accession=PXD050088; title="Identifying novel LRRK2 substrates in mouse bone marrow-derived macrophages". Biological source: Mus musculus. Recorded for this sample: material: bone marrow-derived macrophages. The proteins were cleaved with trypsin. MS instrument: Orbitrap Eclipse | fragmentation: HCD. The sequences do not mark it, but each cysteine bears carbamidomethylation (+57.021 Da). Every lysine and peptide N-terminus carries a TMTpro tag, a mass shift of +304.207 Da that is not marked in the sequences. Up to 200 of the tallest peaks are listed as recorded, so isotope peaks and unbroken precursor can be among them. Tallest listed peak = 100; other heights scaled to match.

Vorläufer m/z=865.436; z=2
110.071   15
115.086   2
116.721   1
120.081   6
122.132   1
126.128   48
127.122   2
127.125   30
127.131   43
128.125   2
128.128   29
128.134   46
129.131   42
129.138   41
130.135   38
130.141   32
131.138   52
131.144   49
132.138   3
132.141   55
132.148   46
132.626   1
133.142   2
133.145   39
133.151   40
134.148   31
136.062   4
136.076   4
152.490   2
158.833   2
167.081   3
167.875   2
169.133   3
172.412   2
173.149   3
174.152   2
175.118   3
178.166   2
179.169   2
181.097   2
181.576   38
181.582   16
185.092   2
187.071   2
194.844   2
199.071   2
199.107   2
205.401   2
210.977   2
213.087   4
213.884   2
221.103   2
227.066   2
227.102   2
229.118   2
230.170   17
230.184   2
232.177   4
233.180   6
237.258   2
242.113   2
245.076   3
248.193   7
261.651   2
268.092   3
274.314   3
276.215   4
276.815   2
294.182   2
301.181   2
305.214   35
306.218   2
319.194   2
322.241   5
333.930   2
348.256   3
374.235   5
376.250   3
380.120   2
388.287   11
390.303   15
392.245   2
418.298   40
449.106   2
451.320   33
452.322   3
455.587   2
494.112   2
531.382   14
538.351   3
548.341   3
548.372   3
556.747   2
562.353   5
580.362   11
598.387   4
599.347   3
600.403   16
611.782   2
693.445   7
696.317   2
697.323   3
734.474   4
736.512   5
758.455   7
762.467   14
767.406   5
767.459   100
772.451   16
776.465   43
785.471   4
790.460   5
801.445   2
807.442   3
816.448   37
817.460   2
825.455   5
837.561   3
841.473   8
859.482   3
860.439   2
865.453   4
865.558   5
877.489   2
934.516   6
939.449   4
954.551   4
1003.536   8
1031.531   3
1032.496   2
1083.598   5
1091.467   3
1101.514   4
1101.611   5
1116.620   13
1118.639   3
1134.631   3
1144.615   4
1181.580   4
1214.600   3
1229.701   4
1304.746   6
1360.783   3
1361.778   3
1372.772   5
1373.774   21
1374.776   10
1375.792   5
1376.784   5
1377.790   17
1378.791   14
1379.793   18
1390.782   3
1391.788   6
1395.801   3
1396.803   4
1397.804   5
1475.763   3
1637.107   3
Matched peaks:
  451.320 y1
  580.362 y2
  693.445 y3
  860.439 y4
  1032.496 y6
  418.298 b1
  531.382 b2
  562.353 y2-H2O
  762.467 y4-H3PO4
  877.489 y5-H3PO4
  934.516 y6-H3PO4
  1101.514 y7-H3PO4
  1214.600 y8-H3PO4
  600.403 b3-H3PO4
  772.451 b5-H3PO4
  939.449 b6-H3PO4
  1181.580 b8-H3PO4
  390.303 a1
  816.448 precursor-H3PO4^2+
  305.214 tag ion
  126.128 tag reporter
  127.122 tag reporter
  127.125 tag reporter
  127.131 tag reporter
  128.125 tag reporter
  128.128 tag reporter
  128.134 tag reporter
  129.131 tag reporter
  129.138 tag reporter
  130.135 tag reporter
  130.141 tag reporter
  131.138 tag reporter
  131.144 tag reporter
  132.138 tag reporter
  132.141 tag reporter
  132.148 tag reporter
  133.142 tag reporter
  133.145 tag reporter
  133.151 tag reporter
  134.148 tag reporter
  306.218 tag ion M+1
  452.322 y1 M+1
First choice: LLS(+79.97)GDS(+79.97)IEK
Estimated confidence: 0.99
Mods: phosphorylation on S3 and phosphorylation on S6; Molecular formula: C57[13C]14H124N12[15N]4O28P2; Share of listed intensity explained: 58%; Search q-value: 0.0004; Protein: Microtubule-associated serine/threonine-protein kinase 2 (Mast2, Q60592); Protein positions: 968-976; Organism: Mus musculus; Neutral mass: 1728.857 Da; Stretches of unproven order: G4-D5